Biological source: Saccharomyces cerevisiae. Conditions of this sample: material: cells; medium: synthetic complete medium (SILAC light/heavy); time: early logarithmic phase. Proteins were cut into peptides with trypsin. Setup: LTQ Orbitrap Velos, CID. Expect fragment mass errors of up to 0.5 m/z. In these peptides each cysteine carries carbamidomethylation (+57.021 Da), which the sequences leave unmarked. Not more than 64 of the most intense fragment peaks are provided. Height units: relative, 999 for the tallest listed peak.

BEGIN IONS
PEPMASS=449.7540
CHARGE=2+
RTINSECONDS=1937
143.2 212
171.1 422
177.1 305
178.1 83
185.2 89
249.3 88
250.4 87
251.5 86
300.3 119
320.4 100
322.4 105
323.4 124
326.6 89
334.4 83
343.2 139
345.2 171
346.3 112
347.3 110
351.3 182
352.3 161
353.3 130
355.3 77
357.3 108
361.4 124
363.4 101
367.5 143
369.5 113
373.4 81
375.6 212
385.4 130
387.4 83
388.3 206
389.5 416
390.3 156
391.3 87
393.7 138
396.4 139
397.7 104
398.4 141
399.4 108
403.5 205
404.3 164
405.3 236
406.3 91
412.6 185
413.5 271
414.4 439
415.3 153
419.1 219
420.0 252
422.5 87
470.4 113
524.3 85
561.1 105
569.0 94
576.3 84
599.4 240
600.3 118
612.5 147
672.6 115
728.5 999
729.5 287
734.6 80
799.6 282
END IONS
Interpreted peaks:
143.2 a2
171.1 b2
300.3 b3
323.4 y3
470.4 y4
576.3 b5
599.4 y5
600.3 y5 isotope
728.5 y6
729.5 y6 isotope
799.6 y7
Suggested sequence: VAEEFGIK[+6.0201]
Estimated confidence: almost certain
Elemental formula: C35[13C]6H65N9O13 | Share of listed intensity explained: 28% | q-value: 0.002 | Protein match: Glutamine synthetase (GLN1, P32288) | Measured neutral mass: 897.493 Da | Residues the ladder does not order: G6-K8